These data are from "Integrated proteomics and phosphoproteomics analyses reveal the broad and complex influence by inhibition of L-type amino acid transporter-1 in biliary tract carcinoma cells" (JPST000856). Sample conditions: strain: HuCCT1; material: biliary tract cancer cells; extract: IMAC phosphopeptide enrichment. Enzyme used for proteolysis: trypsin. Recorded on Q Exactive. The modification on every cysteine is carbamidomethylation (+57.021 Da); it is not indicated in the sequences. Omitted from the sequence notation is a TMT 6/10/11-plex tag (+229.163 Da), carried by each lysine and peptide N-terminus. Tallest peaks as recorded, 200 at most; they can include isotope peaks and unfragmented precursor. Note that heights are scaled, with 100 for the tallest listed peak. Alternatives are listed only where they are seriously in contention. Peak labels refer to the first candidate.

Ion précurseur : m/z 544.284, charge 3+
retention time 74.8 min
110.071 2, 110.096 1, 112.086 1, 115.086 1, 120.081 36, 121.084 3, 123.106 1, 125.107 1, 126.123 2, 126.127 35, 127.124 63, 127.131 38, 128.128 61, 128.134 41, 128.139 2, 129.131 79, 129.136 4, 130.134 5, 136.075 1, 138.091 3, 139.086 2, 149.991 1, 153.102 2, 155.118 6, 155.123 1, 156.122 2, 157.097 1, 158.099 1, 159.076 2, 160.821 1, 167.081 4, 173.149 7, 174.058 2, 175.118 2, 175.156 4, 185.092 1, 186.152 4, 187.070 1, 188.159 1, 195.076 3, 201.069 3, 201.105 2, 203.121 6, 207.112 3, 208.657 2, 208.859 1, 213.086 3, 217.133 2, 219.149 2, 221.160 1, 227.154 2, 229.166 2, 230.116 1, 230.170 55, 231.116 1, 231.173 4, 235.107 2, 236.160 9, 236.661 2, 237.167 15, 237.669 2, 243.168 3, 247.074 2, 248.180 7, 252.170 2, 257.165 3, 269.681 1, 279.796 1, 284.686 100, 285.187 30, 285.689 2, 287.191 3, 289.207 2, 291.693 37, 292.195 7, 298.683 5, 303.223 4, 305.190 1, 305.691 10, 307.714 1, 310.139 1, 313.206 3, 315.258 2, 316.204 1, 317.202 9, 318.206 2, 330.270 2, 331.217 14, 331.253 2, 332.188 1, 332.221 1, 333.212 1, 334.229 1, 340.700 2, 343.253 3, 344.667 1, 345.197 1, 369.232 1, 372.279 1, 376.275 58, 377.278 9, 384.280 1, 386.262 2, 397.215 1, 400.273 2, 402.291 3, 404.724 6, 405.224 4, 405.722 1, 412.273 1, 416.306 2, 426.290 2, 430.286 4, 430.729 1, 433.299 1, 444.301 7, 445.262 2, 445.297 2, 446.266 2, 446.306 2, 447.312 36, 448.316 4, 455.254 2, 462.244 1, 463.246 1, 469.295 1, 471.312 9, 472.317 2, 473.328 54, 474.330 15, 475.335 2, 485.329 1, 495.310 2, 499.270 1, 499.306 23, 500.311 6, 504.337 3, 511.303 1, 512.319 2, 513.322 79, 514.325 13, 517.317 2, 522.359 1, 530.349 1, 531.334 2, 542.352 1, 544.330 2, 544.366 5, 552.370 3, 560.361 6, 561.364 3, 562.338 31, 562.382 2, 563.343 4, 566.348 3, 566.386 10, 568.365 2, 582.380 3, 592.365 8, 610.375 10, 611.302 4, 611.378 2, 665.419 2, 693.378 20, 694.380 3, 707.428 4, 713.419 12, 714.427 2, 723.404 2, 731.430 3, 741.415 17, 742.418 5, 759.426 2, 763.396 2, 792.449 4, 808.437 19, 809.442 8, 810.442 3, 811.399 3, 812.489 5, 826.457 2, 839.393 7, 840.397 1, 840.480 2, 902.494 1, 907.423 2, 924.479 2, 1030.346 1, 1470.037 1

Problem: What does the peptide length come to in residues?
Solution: Length: 10 residues.

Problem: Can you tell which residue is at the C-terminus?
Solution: K, that is, lysine.

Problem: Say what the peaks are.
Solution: y1 at 376.275, y2 at 447.312, y3 at 562.338, y4 at 693.378, y5 at 792.449, y6^2 at 462.244, b1 at 331.217, b2 at 444.301, b3 at 611.302, b5 at 839.393, y2-NH3 at 430.286, y3-H2O at 544.330, b2-H2O at 426.290, b3-H3PO4 at 513.322, b4-H3PO4 at 610.375, b5-H3PO4 at 741.415, b6-H3PO4 at 840.480, a1 at 303.223, a2 at 416.306, a5 at 811.399, cleaved tag at 230.170, reporter ion at 126.123, reporter ion at 126.127, reporter ion at 127.124, reporter ion at 127.131, reporter ion at 128.128, reporter ion at 128.134, reporter ion at 128.139, reporter ion at 129.131, reporter ion at 129.136, reporter ion at 130.134, cleaved tag 13C at 231.173, b1 13C at 332.221, y1 13C at 377.278, y2 13C at 448.316, b3-H3PO4 13C at 514.325, y3 13C at 563.343, b4-H3PO4 13C at 611.378, y4 13C at 694.380, b5-H3PO4 13C at 742.418, b5 13C at 840.397

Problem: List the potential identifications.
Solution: TIS(ph)PMVMDAK (0.99)

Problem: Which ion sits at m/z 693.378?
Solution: m/z 693.378 represents y4, namely the last 4 residues (MDAK), charge 1+.

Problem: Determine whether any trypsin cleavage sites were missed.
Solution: The peptide contains none.

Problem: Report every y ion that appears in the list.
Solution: y1, y2, y3, y4, y5 and y6.